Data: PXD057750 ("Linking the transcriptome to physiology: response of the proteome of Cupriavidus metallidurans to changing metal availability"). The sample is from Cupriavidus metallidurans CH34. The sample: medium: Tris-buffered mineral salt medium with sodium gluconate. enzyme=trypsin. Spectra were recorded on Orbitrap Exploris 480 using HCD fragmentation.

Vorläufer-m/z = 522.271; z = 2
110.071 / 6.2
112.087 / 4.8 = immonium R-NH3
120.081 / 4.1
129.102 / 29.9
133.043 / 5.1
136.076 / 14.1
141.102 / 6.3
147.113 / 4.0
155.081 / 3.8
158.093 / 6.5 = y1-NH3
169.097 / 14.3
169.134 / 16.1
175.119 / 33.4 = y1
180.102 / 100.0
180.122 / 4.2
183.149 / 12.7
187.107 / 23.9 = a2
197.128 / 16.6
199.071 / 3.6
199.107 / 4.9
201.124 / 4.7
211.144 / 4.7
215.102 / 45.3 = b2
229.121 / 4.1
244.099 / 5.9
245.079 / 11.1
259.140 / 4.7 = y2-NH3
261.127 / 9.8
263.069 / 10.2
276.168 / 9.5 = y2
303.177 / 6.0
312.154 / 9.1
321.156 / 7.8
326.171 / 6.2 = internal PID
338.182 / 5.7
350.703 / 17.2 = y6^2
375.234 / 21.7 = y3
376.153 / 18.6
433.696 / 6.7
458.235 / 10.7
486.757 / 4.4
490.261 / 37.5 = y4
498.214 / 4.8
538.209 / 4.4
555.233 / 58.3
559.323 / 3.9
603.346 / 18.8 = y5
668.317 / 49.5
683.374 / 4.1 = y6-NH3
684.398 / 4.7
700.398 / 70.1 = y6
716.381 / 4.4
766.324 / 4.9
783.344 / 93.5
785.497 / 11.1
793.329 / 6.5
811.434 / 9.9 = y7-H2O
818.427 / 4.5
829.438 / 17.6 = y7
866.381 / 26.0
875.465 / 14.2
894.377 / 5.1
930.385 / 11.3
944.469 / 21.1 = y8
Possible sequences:
#1 VDEPIDVTR (prob. 99%)
Mods: none
Calculated mass: 1042.5295 Da
Bond coverage: 8 of 8
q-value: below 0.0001
Order not fixed by the main ion series: none
Likely also present: LM[+15.9949]DLGC[+57.0215]YR/2 at m/z 522.24, with b2 (261.127), y2 (338.182), b3 (376.153), y3 (498.214), y4 (555.233), y5 (668.317), y6 (783.344), y7 (930.385)